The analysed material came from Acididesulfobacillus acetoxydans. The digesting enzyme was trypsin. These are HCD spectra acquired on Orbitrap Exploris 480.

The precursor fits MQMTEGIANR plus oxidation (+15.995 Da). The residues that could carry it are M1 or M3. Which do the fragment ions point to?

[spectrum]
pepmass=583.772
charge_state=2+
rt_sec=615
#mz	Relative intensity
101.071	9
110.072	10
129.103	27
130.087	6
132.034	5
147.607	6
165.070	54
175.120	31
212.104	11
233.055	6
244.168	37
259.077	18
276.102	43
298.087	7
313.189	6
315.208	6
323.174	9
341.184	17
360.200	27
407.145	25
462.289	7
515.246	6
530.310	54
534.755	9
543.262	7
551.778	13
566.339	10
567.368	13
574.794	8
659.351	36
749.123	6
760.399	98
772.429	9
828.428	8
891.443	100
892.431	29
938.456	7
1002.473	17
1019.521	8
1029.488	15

The observation of b2 at 276.102 and y8 at 891.443 is consistent with M1 and inconsistent with M3. The location is M1: M(+15.99)QMTEGIANR.

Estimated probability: 99%
Annotated peaks: 175.120 [y1] | 360.200 [y3] | 530.310 [y5] | 659.351 [y6] | 760.399 [y7] | 891.443 [y8] | 276.102 [b2] | 407.145 [b3] | 1002.473 [y9-17] | 212.104 [b2-64] | 259.077 [b2-17] | 101.071 [imm Q]